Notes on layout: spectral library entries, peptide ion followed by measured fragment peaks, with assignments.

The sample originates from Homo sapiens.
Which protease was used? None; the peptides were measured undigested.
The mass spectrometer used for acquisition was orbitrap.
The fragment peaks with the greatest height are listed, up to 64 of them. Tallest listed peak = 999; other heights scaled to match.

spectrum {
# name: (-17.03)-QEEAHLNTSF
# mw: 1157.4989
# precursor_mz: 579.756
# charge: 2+
# mass | height | label
120.081 | 999 | imm F
129.103 | 133 | 
130.066 | 23 | 
130.135 | 30 | 
136.076 | 195 | 
159.092 | 86 | 
161.092 | 37 | internal TS-CO
165.055 | 38 | 
166.087 | 601 | y1
171.077 | 36 | internal TS-H2O
173.093 | 23 | 
181.109 | 32 | internal AH-CO
182.082 | 56 | 
188.071 | 234 | 
189.088 | 25 | internal TS
191.118 | 49 | 
195.077 | 65 | 
205.098 | 65 | 
207.114 | 43 | 
209.104 | 45 | internal AH
213.088 | 96 | a2
223.156 | 36 | internal HL-CO
235.108 | 42 | y2-H2O
239.115 | 25 | 
241.083 | 136 | b2
251.151 | 57 | internal HL
253.119 | 134 | y2
257.125 | 26 | 
257.257 | 36 | 
267.110 | 30 | 
291.112 | 24 | 
320.137 | 28 | internal EAH-H2O
322.188 | 29 | internal AHL
338.146 | 35 | internal EAH
365.194 | 40 | internal HLN
370.125 | 74 | b3
377.198 | 26 | 
436.231 | 29 | internal AHLN
448.232 | 39 | 
466.242 | 23 | internal HLNT
466.279 | 24 | 
519.267 | 23 | 
550.227 | 409 | 
560.212 | 29 | b5-H2O
565.273 | 22 | 
600.348 | 25 | 
635.317 | 33 | 
648.313 | 25 | 
661.299 | 29 | 
663.310 | 89 | a6
673.297 | 31 | b6-H2O
691.306 | 245 | b6
708.331 | 22 | 
732.374 | 51 | 
760.331 | 31 | 
777.356 | 84 | a7
787.339 | 24 | b7-H2O
805.349 | 349 | b7
862.373 | 49 | 
878.404 | 32 | a8
888.387 | 256 | b8-H2O
906.396 | 36 | b8
957.410 | 58 | 
975.418 | 31 | b9-H2O
}
Assignment confidence: 99%

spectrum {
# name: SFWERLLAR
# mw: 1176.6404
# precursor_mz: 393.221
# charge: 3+
# mass | height | label
120.081 | 395 | imm F
123.081 | 59 | 
123.117 | 35 | 
129.103 | 30 | 
130.066 | 34 | 
132.081 | 43 | 
137.097 | 30 | 
139.076 | 31 | 
144.081 | 40 | 
158.093 | 28 | y1-NH3
159.092 | 206 | imm W
162.092 | 86 | 
170.061 | 58 | 
175.120 | 121 | y1
179.107 | 26 | 
197.043 | 24 | 
200.185 | 71 | 
207.113 | 521 | a2
209.079 | 23 | 
223.095 | 21 | 
244.214 | 29 | 
279.121 | 34 | 
293.137 | 18 | 
305.139 | 25 | 
305.174 | 57 | 
320.223 | 63 | 
329.176 | 58 | 
331.189 | 23 | 
333.169 | 46 | 
334.055 | 48 | 
335.149 | 22 | 
335.184 | 29 | 
347.185 | 35 | 
357.171 | 32 | 
357.207 | 29 | 
359.241 | 42 | y3
375.142 | 22 | 
375.180 | 80 | 
375.217 | 49 | 
376.286 | 29 | 
385.162 | 31 | 
397.354 | 89 | 
411.115 | 104 | 
455.352 | 23 | 
472.324 | 86 | y4
491.306 | 34 | 
559.342 | 22 | 
577.280 | 21 | 
585.317 | 19 | internal WERL
611.400 | 61 | y5-NH3
628.426 | 93 | y5
670.407 | 23 | 
698.398 | 36 | 
739.458 | 27 | y6-H2O
740.443 | 161 | y6-NH3
757.469 | 189 | y6
769.437 | 54 | 
787.448 | 40 | 
795.449 | 24 | 
881.503 | 21 | 
909.496 | 138 | 
926.530 | 74 | y7-NH3
943.550 | 999 | y7
1090.618 | 128 | y8
}
Assignment confidence: 99%

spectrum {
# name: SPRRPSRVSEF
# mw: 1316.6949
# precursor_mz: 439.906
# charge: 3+
# mass | height | label
120.081 | 240 | imm F
129.103 | 174 | 
132.102 | 20 | 
136.076 | 159 | 
157.097 | 23 | a2
166.087 | 144 | y1
226.156 | 19 | 
231.113 | 18 | 
250.164 | 18 | 
277.119 | 39 | y2-H2O
341.195 | 19 | b3
421.834 | 23 | 
431.263 | 18 | 
469.300 | 30 | a4
480.269 | 21 | b4-NH3
488.777 | 25 | 
497.294 | 49 | b4
497.316 | 27 | 
601.332 | 19 | 
602.335 | 33 | 
674.348 | 26 | 
803.427 | 20 | 
820.455 | 97 | b7-NH3
821.417 | 90 | y7
837.482 | 42 | b7
849.506 | 45 | 
891.530 | 130 | 
902.495 | 39 | 
908.555 | 25 | 
919.524 | 92 | b8-NH3
969.518 | 28 | 
978.563 | 153 | 
988.546 | 106 | 
995.589 | 35 | a9
1006.557 | 174 | b9-NH3
1011.581 | 34 | 
1020.573 | 54 | 
1023.574 | 60 | b9
1041.593 | 234 | 
1048.567 | 36 | 
1066.577 | 158 | 
1077.593 | 68 | 
1082.612 | 36 | 
1090.586 | 47 | 
1094.619 | 36 | 
1105.586 | 39 | 
1107.604 | 314 | 
1110.601 | 33 | 
1116.593 | 58 | y9-NH3
1124.630 | 144 | a10
1135.599 | 252 | b10-NH3
1140.624 | 219 | 
1152.624 | 111 | b10
1153.612 | 74 | 
1170.639 | 999 | 
1187.666 | 21 | 
1195.631 | 32 | 
1213.646 | 251 | y10-NH3
1270.668 | 18 | 
1287.694 | 198 | 
1299.678 | 45 | 
1300.678 | 52 | 
1317.296 | 40 | 
1317.704 | 848 | prec
}
Assignment confidence: 99%

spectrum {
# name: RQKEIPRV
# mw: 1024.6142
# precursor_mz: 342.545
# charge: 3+
# mass | height | label
129.103 | 93 | 
130.087 | 24 | 
136.076 | 85 | 
157.109 | 35 | 
165.055 | 32 | 
175.120 | 37 | 
186.125 | 18 | y3++
189.617 | 10 | 
195.113 | 18 | 
197.129 | 23 | 
198.622 | 19 | b3-NH3++
205.098 | 10 | 
209.165 | 40 | 
211.172 | 50 | 
215.140 | 15 | 
227.177 | 20 | 
237.135 | 20 | 
239.154 | 35 | 
240.136 | 16 | 
254.162 | 40 | 
257.161 | 16 | y2-NH3
257.174 | 12 | a2
262.651 | 50 | b4-H2O++
268.141 | 31 | b2-NH3
272.173 | 137 | 
274.189 | 11 | y2
285.168 | 64 | b2
302.194 | 42 | 
305.196 | 11 | 
305.690 | 13 | 
322.250 | 79 | 
324.256 | 999 | 
344.978 | 14 | 
349.209 | 11 | 
354.215 | 39 | y3-NH3
360.030 | 17 | 
363.156 | 43 | 
371.241 | 277 | y3
385.257 | 41 | 
396.236 | 19 | b3-NH3
413.263 | 70 | b3
419.330 | 61 | 
455.353 | 53 | 
457.357 | 65 | 
479.286 | 14 | 
484.325 | 71 | y4
496.291 | 12 | internal EIPR
509.285 | 15 | 
514.309 | 118 | a4
524.294 | 15 | b4-H2O
525.280 | 42 | b4-NH3
542.306 | 178 | b4
595.359 | 13 | y5-H2O
613.369 | 53 | y5
627.395 | 78 | a5
643.380 | 13 | 
655.390 | 18 | b5
1030.483 | 12 | 
}
Assignment confidence: 99%

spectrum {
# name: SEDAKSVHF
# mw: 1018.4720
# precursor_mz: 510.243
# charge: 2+
# mass | height | label
120.081 | 443 | imm F
126.055 | 170 | 
129.103 | 999 | 
131.130 | 69 | 
136.076 | 346 | 
144.066 | 60 | 
154.050 | 184 | 
159.077 | 69 | 
166.087 | 146 | y1
171.077 | 211 | 
173.092 | 282 | 
175.119 | 105 | 
182.081 | 61 | 
189.087 | 696 | a2
199.072 | 60 | b2-H2O
200.140 | 87 | 
201.087 | 172 | 
204.050 | 92 | 
213.088 | 59 | 
217.083 | 396 | b2
226.156 | 75 | 
237.136 | 70 | 
240.135 | 65 | 
241.083 | 53 | 
244.214 | 112 | 
285.136 | 77 | y2-H2O
303.146 | 559 | y2
309.175 | 109 | y5++
311.146 | 90 | 
316.188 | 56 | 
324.168 | 112 | internal SVH
332.110 | 235 | b3
367.139 | 68 | 
375.236 | 110 | 
384.188 | 73 | 
402.208 | 88 | 
403.147 | 47 | b4
413.241 | 164 | 
422.172 | 78 | 
448.252 | 49 | 
450.167 | 159 | 
452.262 | 77 | internal KSVH
460.269 | 169 | 
474.306 | 56 | 
483.260 | 67 | 
489.248 | 175 | y4
501.269 | 52 | 
523.302 | 83 | 
561.337 | 216 | 
600.266 | 72 | b6-H2O
610.332 | 178 | 
617.343 | 145 | y5
618.275 | 65 | b6
638.325 | 133 | 
688.388 | 75 | 
690.379 | 155 | 
699.331 | 64 | b7-H2O
706.336 | 55 | 
775.189 | 122 | 
803.407 | 205 | y7
819.423 | 253 | 
820.416 | 65 | 
871.309 | 78 | 
1018.602 | 280 | 
}
Assignment confidence: 99%